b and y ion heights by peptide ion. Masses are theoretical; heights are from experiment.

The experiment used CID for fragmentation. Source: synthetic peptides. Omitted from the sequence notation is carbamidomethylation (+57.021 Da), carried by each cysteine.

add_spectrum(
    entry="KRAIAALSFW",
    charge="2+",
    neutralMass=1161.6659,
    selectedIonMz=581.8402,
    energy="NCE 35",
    peak_list={479.795: (1.00, "b9(2+)"), 724.483: (0.86, "b7"), 958.583: (0.58, "b9"), 352.166: (0.54, "y2"), 811.515: (0.42, "b8"), 205.097: (0.34, "y1"), 611.399: (0.25, "b6"), 540.362: (0.16, "b5"), 469.325: (0.15, "b4"), 362.745: (0.11, "b7(2+)"), 406.261: (0.09, "b8(2+)"), 439.198: (0.09, "y3"), 552.282: (0.08, "y4"), 306.203: (0.04, "b6(2+)"), 1034.578: (0.04, "y9"), 356.240: (0.03, "b3"), 623.319: (0.03, "y5"), 694.356: (0.03, "y6"), 285.203: (0.02, "b2"), 807.440: (0.01, "y7")}
)

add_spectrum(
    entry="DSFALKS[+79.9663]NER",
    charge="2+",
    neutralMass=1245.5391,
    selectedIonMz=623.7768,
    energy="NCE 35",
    peak_list={1072.435: (1.00, "b9"), 566.263: (0.87, "y9(2+)"), 421.172: (0.15, "b4"), 585.203: (0.14, "y4"), 522.747: (0.13, "y8(2+)"), 713.298: (0.13, "y5"), 534.256: (0.12, "b5"), 418.204: (0.11, "y3"), 826.382: (0.09, "y6"), 175.119: (0.07, "y1"), 203.066: (0.06, "b2"), 350.135: (0.05, "b3"), 662.351: (0.05, "b6"), 449.213: (0.04, "y7(2+)"), 897.419: (0.04, "y7"), 304.162: (0.03, "y2"), 829.349: (0.03, "b7"), 536.721: (0.02, "b9(2+)"), 1044.487: (0.01, "y8")}
)

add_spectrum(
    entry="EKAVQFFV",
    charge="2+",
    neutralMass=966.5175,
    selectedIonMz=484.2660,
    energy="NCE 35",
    peak_list={412.223: (1.00, "y3"), 425.727: (0.99, "b7(2+)"), 540.282: (0.86, "y4"), 265.155: (0.56, "y2"), 850.446: (0.50, "b7"), 428.250: (0.36, "b4"), 556.309: (0.36, "b5"), 703.377: (0.28, "b6"), 258.145: (0.18, "b2"), 710.387: (0.17, "y6"), 639.350: (0.07, "y5"), 352.192: (0.06, "b6(2+)"), 329.182: (0.05, "b3"), 419.745: (0.02, "y7(2+)")}
)

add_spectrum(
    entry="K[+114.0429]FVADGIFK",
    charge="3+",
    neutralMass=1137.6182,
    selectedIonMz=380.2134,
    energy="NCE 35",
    peak_list={390.214: (1.00, "b2"), 650.351: (0.85, "y6"), 245.145: (0.52, "b3(2+)"), 325.679: (0.41, "y6(2+)"), 579.314: (0.41, "y5"), 489.282: (0.35, "b3"), 338.177: (0.21, "b5(2+)"), 464.287: (0.20, "y4"), 280.663: (0.18, "b4(2+)"), 294.181: (0.18, "y2"), 290.160: (0.11, "y5(2+)"), 366.687: (0.11, "b6(2+)"), 560.319: (0.08, "b4"), 423.229: (0.07, "b7(2+)"), 232.647: (0.06, "y4(2+)"), 749.419: (0.05, "y7"), 147.113: (0.04, "y1"), 407.265: (0.04, "y3"), 732.367: (0.04, "b6"), 195.610: (0.03, "b2(2+)"), 448.747: (0.03, "y8(2+)"), 496.764: (0.03, "b8(2+)"), 675.346: (0.03, "b5"), 204.136: (0.01, "y3(2+)")}
)

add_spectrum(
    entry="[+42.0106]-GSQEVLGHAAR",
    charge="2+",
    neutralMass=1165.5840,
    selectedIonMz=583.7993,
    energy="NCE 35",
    peak_list={511.274: (1.00, "y5"), 624.358: (0.80, "y6"), 444.173: (0.71, "b4"), 543.241: (0.51, "b5"), 723.426: (0.40, "y7"), 454.252: (0.29, "y4"), 852.469: (0.24, "y8"), 534.283: (0.20, "y10(2+)"), 317.193: (0.17, "y3"), 425.706: (0.16, "b8(2+)"), 992.480: (0.12, "b10"), 850.405: (0.11, "b8"), 315.130: (0.09, "b3"), 426.738: (0.09, "y8(2+)"), 921.442: (0.09, "b9"), 461.225: (0.08, "b9(2+)"), 246.156: (0.07, "y2"), 175.119: (0.06, "y1"), 490.767: (0.05, "y9(2+)"), 656.325: (0.05, "b6"), 312.682: (0.04, "y6(2+)"), 496.743: (0.04, "b10(2+)"), 713.346: (0.04, "b7"), 256.140: (0.02, "y5(2+)"), 362.217: (0.02, "y7(2+)"), 980.527: (0.01, "y9")}
)

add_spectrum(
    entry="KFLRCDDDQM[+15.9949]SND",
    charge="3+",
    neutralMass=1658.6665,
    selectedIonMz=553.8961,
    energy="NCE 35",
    peak_list={663.284: (1.00, "b10(2+)"), 763.822: (0.77, "b12(2+)"), 706.800: (0.46, "b11(2+)"), 589.767: (0.19, "b9(2+)"), 525.737: (0.16, "b8(2+)"), 248.088: (0.04, "y2"), 335.120: (0.04, "y3"), 468.224: (0.04, "b7(2+)"), 482.155: (0.04, "y4"), 766.293: (0.04, "y12(2+)"), 410.710: (0.02, "b6(2+)"), 545.356: (0.02, "b4"), 610.214: (0.01, "y5")}
)

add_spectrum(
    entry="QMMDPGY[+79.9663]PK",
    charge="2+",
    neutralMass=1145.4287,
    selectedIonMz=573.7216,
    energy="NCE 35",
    peak_list={641.269: (1.00, "y5"), 244.166: (0.62, "y2"), 756.296: (0.27, "y6"), 887.337: (0.27, "y7"), 903.278: (0.15, "b7"), 444.172: (0.13, "y7(2+)"), 506.174: (0.09, "b4"), 260.106: (0.05, "b2"), 391.147: (0.04, "b3"), 487.195: (0.04, "y3"), 544.217: (0.04, "y4"), 321.138: (0.03, "y5(2+)"), 378.652: (0.02, "y6(2+)"), 509.692: (0.01, "y8(2+)"), 1000.330: (0.01, "b8")}
)

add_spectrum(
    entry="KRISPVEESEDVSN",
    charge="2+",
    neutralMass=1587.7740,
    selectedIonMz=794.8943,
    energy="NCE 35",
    peak_list={685.352: (1.00, "b12(2+)"), 635.817: (0.89, "b11(2+)"), 728.868: (0.75, "b13(2+)"), 939.526: (0.23, "b8"), 810.483: (0.22, "b7"), 681.441: (0.18, "b6"), 1155.600: (0.15, "b10"), 1270.627: (0.13, "b11"), 485.319: (0.07, "b4"), 578.304: (0.07, "b10(2+)"), 779.305: (0.06, "y7"), 1026.558: (0.06, "b9"), 1104.469: (0.05, "y10"), 1369.696: (0.05, "b12"), 470.267: (0.03, "b8(2+)"), 650.263: (0.03, "y6"), 1460.686: (0.03, "y13"), 285.203: (0.02, "b2"), 319.161: (0.02, "y3"), 398.287: (0.02, "b3"), 513.783: (0.02, "b9(2+)"), 563.231: (0.02, "y5"), 908.348: (0.02, "y8"), 434.188: (0.01, "y4"), 1191.501: (0.01, "y11"), 1304.585: (0.01, "y12")}
)